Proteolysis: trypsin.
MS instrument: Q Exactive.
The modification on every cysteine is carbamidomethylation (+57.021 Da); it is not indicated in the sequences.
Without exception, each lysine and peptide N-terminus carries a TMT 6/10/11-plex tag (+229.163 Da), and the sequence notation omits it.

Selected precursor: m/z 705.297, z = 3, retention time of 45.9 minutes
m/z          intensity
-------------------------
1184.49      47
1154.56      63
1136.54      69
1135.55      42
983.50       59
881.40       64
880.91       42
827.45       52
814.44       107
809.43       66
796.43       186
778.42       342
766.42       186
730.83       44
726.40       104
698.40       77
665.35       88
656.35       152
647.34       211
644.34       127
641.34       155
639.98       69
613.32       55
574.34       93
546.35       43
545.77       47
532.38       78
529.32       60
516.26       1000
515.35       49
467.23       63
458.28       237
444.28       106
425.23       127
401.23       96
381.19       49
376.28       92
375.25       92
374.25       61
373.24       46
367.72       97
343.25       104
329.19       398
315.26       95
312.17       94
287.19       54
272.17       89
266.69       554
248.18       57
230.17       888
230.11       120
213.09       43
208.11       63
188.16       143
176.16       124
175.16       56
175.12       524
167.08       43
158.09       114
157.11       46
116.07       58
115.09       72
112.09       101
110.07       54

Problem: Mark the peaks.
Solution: 175.12 = y1 +R | 532.38 = y2 +K | 266.69 = y2^2 | 367.72 = y4^2 +SD | 425.23 = y5^2 +D | 343.25 = b1 +L | 458.28 = b2 +D | 529.32 = b3 +A | 644.34 = b4 +D | 157.11 = y1-H2O | 158.09 = y1-NH3 | 515.35 = y2-NH3 | 545.77 = y8-H3PO4^2 | 315.26 = a1 | 112.09 = imm(R-NH3) | 230.17 = intact tag

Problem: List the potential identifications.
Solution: LDADS(+79.97)DS(+79.97)GDDSDKR, probability 0.98